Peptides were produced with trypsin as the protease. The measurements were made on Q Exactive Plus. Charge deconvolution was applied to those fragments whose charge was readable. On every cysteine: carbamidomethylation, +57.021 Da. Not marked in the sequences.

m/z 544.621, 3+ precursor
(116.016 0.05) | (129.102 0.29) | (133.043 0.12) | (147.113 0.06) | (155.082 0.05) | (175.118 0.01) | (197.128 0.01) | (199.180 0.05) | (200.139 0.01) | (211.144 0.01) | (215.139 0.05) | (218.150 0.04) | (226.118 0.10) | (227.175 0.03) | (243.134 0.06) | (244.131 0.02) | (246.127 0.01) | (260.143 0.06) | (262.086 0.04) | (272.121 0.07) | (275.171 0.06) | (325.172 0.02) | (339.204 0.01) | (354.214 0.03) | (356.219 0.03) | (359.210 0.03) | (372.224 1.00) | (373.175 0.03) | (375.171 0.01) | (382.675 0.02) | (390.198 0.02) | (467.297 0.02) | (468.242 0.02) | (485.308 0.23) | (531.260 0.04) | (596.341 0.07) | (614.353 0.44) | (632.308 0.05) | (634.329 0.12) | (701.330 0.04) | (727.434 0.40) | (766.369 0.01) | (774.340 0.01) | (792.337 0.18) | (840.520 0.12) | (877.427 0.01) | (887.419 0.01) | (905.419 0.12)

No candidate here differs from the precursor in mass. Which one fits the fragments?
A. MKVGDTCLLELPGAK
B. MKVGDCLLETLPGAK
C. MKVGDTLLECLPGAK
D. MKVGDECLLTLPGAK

A, peptide MKVGDTCLLELPGAK. b and y ion matches: 14 for A, 8 for B, 9 for C and 8 for D.

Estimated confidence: high
Fragment annotation: y1 (147.113); y2 (218.150); y3 (275.171); y4 (372.224); y5 (485.308); y6 (614.353); y7 (727.434); y8 (840.520); b2 (260.143); b3 (359.210); b5 (531.260); b6 (632.308); b7 (792.337); b8 (905.419); y1-H2O (129.102); y2-H2O (200.139); y4-H2O (354.214); y6-H2O (596.341); b8-H2O (887.419); a8 (877.427); int. PG (155.082); int. LL-CO (199.180); int. LP (211.144); int. LE-CO (215.139); int. PGA (226.118); int. LL (227.175); int. LE (243.134); int. TC (262.086); int. LPGA (339.204); int. LLE (356.219); int. VGDT (373.175); int. TCL (375.171); imm C(cam) (133.043)